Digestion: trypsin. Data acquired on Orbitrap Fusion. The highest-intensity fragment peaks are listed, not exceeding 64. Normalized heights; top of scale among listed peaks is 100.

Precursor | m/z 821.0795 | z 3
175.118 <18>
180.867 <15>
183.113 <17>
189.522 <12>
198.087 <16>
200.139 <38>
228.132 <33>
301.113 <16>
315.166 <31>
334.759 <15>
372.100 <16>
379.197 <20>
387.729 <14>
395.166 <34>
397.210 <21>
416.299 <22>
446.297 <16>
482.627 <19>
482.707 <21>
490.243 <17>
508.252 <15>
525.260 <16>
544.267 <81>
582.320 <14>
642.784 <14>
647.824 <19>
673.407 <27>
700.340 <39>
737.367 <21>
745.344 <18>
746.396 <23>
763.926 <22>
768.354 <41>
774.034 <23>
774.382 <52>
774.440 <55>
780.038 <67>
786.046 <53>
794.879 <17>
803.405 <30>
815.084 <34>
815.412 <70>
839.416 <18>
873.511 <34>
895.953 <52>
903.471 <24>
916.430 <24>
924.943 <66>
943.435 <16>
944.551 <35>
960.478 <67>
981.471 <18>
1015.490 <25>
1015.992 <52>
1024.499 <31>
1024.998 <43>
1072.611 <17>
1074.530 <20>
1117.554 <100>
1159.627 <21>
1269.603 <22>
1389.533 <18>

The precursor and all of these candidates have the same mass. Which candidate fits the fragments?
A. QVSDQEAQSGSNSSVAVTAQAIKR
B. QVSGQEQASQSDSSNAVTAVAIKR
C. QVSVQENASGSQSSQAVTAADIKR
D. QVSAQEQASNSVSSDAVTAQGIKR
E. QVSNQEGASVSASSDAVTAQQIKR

QVSVQENASGSQSSQAVTAADIKR, option C. Ion matches (b and y): 5 for A, 5 for B, 17 for C, 5 for D and 5 for E.

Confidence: confident
Fragment assignments:
* 1117.554 = y22++
* 815.412 = prec-NH3+++
* 960.478 = y19++
* 774.440 = y7
* 1015.992 = y20-NH3++
* 895.953 = y18++
* 1024.998 = y20++ 13C
* 768.354 = b7-NH3
* 200.139 = a2
* 944.551 = y9
* 873.511 = y8
* 815.084 = prec-H2O+++
* 228.132 = b2
* 315.166 = b3
* 1024.499 = y20++
* 803.405 = y16++
* 673.407 = y6
* 1015.490 = y20-H2O++
* 416.299 = y3
* 1159.627 = y11
* 397.210 = b4-NH3
* 175.118 = y1
* 1072.611 = y10
* 943.435 = b9
* 525.260 = b5-NH3
* 387.729 = y7++